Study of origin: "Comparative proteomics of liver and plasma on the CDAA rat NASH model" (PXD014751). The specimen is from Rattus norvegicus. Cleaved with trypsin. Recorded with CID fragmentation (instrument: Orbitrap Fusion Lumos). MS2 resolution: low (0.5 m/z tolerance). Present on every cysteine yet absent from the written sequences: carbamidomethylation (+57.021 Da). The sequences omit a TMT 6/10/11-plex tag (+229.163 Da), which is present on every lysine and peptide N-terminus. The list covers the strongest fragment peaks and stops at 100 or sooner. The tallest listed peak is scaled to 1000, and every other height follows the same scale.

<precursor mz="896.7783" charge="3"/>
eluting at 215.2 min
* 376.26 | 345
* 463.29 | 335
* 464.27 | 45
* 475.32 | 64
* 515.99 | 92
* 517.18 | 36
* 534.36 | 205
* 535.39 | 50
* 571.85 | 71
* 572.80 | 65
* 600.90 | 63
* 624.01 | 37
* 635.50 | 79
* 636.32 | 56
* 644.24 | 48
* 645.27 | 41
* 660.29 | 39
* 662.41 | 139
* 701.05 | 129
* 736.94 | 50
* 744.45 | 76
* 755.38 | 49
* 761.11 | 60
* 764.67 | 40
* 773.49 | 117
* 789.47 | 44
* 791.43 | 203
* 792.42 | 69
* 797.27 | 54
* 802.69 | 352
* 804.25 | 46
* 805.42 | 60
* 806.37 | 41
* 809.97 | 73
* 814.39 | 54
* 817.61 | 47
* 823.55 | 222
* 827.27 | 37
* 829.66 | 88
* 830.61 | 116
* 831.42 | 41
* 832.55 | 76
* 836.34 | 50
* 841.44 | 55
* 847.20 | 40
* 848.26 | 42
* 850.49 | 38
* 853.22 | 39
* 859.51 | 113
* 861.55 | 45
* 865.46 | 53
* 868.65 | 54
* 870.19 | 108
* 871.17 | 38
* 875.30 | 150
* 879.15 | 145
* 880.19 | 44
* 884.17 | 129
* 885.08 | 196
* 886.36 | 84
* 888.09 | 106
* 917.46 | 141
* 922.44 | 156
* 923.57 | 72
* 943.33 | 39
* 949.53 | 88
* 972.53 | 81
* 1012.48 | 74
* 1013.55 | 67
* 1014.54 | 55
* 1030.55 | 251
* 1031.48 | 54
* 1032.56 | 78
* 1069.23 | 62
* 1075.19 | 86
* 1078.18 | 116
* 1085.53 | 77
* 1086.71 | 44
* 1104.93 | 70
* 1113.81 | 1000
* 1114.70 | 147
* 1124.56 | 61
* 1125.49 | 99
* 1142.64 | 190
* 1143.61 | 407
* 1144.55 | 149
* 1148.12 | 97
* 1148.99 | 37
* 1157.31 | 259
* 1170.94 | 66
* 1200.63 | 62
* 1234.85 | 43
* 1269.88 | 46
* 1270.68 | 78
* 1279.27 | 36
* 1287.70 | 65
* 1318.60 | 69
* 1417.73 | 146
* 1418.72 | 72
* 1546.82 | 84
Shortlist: {"DEGEGSLLLGSMQGYMEQASK": "99%"}
Monoisotopic mass: 2687.3188 Da | Precursor mass error: -2.1 ppm | Share of listed intensity explained: 58% | From protein: Apolipoprotein C-III (Apoc3, P06759) | Protein positions: 21-41 | Taxon: Rattus norvegicus | Termini: one end was not made by the enzyme | Residues the ladder does not order: D1-E4, G5-L7
Labelled peaks: 1113.81 b_19^2, 1143.61 b_9, 802.69 b_14^2, 376.26 y_1, 463.29 y_2, 1157.31 b_20^2, 1030.55 b_8, 534.36 y_3, 791.43 y_5, 1142.64 y_8, 922.44 y_6, 1144.55 b_9 13C, 917.46 b_7, 662.41 y_4, 701.05 b_12-18^2 or y_10^2, 884.17 b_15^2, 773.49 y_12^2 or y_5-18, 1078.18 b_18^2, 1125.49 y_8-17 or b_9-18, 1148.12 b_20-18^2, 515.99 b_8^2, 949.53 b_16^2, 886.36 y_14^2, 1546.82 b_13, 1270.68 y_9, 1085.53 y_7, 1012.48 b_8-18, 923.57 y_6 13C, 792.42 y_5 13C, 1287.70 b_11, 600.90 b_10^2, 1200.63 b_10, 1124.56 y_8-18, 1031.48 b_8 13C, 535.39 y_3 13C, 464.27 y_2 13C, 1086.71 y_7 13C, 660.29 b_4